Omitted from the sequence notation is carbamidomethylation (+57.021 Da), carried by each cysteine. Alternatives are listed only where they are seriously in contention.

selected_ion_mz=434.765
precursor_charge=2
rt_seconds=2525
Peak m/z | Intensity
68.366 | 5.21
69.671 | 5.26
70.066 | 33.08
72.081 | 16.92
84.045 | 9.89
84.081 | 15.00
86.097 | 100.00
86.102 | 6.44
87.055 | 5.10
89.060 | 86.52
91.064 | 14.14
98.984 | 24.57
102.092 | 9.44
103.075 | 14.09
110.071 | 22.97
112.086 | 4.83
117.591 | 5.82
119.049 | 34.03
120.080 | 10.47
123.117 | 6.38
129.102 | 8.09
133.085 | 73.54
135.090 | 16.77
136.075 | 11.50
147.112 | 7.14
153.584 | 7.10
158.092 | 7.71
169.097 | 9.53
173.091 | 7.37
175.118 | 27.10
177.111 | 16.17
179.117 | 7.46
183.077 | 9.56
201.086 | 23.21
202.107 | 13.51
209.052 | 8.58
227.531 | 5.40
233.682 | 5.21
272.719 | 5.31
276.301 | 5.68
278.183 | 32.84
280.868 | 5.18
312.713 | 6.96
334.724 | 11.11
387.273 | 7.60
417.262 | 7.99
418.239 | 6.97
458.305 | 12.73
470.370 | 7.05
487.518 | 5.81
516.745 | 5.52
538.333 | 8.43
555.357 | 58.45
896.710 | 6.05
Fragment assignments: 175.118 [y1 +R], 387.273 [y3 +VL], 458.305 [y4 +A], 555.357 [y5 +P], 278.183 [y5++], 334.724 [y6++ +L], 201.086 [b2 +EA], 158.092 [y1-NH3], 538.333 [y5-NH3], 183.077 [b2-H2O], 173.091 [a2], 169.097 [internal PA], 70.066 [P immonium], 72.081 [V immonium], 84.045 [E-H2O immonium], 86.097 [L/I immonium], 112.086 [R-NH3 immonium]
Match: EALPAVLR 99%
Share of listed intensity explained: 43%
Bond coverage: 5 of 7
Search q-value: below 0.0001
Protein match: protein-glutamate O-methyltransferase (NITMOv2_3903, A0A0K2GH53)
Protein positions: 321-328
Species: Nitrospira moscoviensis
Measured neutral mass: 867.515 Da
Residues whose order the peaks leave open: E1-A2, V6-L7

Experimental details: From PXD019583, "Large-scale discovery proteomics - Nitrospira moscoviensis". Sample species: Nitrospira moscoviensis. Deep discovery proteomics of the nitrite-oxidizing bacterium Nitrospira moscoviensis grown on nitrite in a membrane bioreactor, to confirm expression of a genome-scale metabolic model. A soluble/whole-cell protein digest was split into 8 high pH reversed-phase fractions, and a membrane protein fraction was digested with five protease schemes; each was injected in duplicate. Recorded for this sample: run type: fraction series; strain: M-1; genome: NZ_CP011801.1; material: cells; medium: NOB mineral salts medium with nitrite; setting: membrane bioreactor, steady state; extract: soluble protein fraction, high pH reversed-phase fractionated; fraction: high pH fraction 8. Protein digestion was performed with trypsin. Acquisition was done on Q Exactive.